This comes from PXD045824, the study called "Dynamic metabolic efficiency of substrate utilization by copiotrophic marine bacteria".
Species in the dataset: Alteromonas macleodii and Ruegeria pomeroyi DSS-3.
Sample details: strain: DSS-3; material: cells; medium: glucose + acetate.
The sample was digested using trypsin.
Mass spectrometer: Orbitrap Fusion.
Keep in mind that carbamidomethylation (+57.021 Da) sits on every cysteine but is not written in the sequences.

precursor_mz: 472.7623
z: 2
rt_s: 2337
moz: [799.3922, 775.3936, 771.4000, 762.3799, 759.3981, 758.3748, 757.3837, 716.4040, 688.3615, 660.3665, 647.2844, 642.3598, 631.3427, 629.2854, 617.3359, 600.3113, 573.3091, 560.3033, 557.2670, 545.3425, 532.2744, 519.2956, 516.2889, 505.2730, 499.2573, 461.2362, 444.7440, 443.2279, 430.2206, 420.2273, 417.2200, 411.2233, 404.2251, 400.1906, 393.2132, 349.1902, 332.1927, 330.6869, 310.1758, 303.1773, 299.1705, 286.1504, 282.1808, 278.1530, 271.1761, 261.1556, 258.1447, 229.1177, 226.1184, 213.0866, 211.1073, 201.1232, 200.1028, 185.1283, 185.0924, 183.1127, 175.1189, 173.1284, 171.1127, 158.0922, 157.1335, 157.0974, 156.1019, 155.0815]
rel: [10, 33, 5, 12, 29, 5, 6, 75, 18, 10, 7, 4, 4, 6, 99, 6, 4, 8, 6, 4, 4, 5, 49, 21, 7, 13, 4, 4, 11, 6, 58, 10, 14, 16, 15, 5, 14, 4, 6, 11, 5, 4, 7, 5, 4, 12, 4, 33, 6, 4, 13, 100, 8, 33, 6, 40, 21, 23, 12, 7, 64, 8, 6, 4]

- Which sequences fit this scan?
  EVVTVNGAR, confident

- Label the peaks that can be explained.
  y1 (175.1189), y3 (303.1773), y4 (417.2200), y5 (516.2889), y6 (617.3359), y7 (716.4040), b2 (229.1177), y1-NH3 (158.0922), y3-NH3 (286.1504), y4-NH3 (400.1906), y5-NH3 (499.2573), y6-NH3 (600.3113), b2-H2O (211.1073), b3-H2O (310.1758), b4-H2O (411.2233), a2 (201.1232)

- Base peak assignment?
  The peak at m/z 201.1232 is assigned to a2, which represents the first 2 residues (EV), charge 1+, minus CO.